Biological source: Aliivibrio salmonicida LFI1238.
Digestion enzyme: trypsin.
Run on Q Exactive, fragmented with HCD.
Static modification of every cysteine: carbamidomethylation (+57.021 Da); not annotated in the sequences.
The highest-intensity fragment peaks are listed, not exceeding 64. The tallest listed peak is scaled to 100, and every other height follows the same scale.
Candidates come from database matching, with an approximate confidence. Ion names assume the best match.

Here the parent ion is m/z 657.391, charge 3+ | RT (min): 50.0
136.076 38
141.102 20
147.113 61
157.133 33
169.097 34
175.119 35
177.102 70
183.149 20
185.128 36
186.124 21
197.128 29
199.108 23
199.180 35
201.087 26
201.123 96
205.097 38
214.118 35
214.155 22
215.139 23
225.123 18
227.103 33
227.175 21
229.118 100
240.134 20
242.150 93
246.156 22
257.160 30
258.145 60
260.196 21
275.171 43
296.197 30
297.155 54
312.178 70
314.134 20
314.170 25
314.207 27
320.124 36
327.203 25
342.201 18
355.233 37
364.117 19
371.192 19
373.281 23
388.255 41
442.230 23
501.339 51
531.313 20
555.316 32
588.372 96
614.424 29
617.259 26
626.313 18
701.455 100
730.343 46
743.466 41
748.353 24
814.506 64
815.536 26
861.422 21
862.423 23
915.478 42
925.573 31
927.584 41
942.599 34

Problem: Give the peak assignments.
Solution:
y1 +K: 147.113
y2 +Q: 275.171
y3 +L: 388.255
y4 +L: 501.339
y5 +S: 588.372
y6 +L: 701.455
y8 +QL: 942.599
b5: 531.313
b9: 915.478
y2-H2O: 257.160
y2-NH3: 258.145
y8-NH3: 925.573
LLS-H2O internal: 296.197
PES internal: 314.134
LLS internal: 314.207
LQL internal: 355.233
PESALQ internal: 626.313

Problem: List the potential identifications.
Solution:
* VKTTTPESALQLLSLLQK - near certain, 99%

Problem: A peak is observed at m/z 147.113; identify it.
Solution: m/z 147.113: y1, the last residue (K), charge 1+.

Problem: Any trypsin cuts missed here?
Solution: Yes: after K2 (1 in all).

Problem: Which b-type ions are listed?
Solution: b5 and b9.

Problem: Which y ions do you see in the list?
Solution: y1, y2, y3, y4, y5, y6 and y8.